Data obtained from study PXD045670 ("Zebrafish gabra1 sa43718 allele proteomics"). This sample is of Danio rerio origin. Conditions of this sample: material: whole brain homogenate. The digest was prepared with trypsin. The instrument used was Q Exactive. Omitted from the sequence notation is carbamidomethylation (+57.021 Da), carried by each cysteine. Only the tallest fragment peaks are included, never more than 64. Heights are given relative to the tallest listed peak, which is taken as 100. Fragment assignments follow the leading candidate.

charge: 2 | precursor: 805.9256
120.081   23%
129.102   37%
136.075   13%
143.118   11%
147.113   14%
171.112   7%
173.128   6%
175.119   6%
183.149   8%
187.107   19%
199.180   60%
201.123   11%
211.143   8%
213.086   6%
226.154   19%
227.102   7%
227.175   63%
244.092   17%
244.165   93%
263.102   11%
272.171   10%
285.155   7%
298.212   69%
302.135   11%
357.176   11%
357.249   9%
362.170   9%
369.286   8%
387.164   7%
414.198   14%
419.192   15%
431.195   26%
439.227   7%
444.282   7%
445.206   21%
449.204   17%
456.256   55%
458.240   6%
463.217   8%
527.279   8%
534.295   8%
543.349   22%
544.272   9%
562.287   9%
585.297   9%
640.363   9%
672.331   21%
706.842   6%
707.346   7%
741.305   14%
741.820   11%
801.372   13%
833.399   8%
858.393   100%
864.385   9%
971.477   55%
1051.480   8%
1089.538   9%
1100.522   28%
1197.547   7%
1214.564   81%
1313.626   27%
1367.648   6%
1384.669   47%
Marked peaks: 143.118 -> int(AV-CO), 171.112 -> int(AV), 175.119 -> y1, 199.180 -> a2, 227.102 -> int(EP), 227.175 -> b2, 244.092 -> int(NE), 272.171 -> y2, 285.155 -> int(AVN), 298.212 -> b3, 357.176 -> int(NEI), 414.198 -> int(AVNE), 439.227 -> y4-NH3, 456.256 -> y4, 585.297 -> y5, 640.363 -> b6, 672.331 -> y6, 801.372 -> y7, 858.393 -> y8, 971.477 -> y9, 1100.522 -> y10, 1214.564 -> y11, 1313.626 -> y12, 1367.648 -> y13-NH3, 1384.669 -> y13
Rank 1: IIAVNEIGESEPSPR
ID confidence: 99%
Also possible: none in contention
Modified residues: none | Chemical formula: C69H115N19O25 | Monoisotopic mass: 1609.8312 Da | Mass error: +3.4 ppm | Intensity explained: 57% | Bond coverage: 12 of 14 | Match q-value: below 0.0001 | Measured neutral mass: 1609.837 Da | Order not fixed by the main ion series: P12-S13